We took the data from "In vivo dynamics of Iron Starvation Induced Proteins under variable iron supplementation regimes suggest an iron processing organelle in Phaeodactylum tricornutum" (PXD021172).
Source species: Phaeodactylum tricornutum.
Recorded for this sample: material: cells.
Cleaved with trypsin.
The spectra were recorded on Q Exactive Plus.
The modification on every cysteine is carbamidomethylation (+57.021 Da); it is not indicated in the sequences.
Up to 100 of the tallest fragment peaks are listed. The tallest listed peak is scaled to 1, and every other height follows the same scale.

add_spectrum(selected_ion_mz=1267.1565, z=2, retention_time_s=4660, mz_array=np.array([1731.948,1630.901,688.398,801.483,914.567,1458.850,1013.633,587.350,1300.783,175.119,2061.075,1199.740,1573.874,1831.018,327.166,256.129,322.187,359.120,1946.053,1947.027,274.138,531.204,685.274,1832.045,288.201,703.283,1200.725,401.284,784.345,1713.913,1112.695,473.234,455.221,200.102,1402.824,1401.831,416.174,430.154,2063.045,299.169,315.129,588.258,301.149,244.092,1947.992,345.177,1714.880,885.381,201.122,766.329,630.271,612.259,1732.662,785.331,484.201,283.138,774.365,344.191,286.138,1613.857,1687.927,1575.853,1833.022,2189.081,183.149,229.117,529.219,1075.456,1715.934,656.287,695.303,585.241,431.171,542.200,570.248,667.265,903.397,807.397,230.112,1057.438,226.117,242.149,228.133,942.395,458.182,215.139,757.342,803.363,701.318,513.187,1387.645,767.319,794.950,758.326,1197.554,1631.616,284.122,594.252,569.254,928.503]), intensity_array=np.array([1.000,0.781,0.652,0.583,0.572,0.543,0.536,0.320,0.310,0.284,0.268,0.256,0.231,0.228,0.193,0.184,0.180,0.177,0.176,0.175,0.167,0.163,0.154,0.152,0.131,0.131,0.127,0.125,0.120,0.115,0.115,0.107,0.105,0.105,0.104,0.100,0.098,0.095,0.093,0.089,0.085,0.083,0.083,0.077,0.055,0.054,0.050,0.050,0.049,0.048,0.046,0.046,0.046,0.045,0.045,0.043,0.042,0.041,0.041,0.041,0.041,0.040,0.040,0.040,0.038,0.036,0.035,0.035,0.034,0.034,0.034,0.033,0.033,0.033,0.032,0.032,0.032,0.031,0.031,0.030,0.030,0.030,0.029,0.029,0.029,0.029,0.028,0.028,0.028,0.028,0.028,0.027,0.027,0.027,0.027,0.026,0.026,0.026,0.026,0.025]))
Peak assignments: 175.119 y1; 200.102 internal-AQ; 201.122 internal-VT; 215.139 internal-LT; 244.092 internal-QD; 256.129 b3-H2O; 274.138 b3; 283.138 internal-TAQ-H2O; 288.201 y2; 301.149 internal-TAQ; 315.129 internal-AQD; 327.166 b4-H2O; 345.177 b4; 359.120 internal-QDD; 401.284 y3; 430.154 internal-AQDD; 455.221 b5-H2O; 473.234 b5; 570.248 b6-H2O; 587.350 y5; 588.258 b6; 685.274 b7-H2O; 688.398 y6; 703.283 b7; 784.345 b8-H2O; 785.331 b8-NH3; 801.483 y7; 903.397 b9; 914.567 y8; 1013.633 y9; 1057.438 b11-H2O; 1075.456 b11; 1112.695 y10; 1199.740 y11; 1300.783 y12; 1401.831 y13; 1402.824 y13 13C; 1458.850 y14; 1573.874 y15; 1613.857 y16-NH3; 1630.901 y16; 1731.948 y17; 1831.018 y18; 1946.053 y19; 2061.075 y20
First choice: TATAQDDVTGDGTTSVVLLTGELLR (secure)
Mods: none; Elemental formula: C106H181N29O42; Calculated mass: 2532.2919 Da; Organism: Phaeodactylum tricornutum; Neutral mass: 2532.298 Da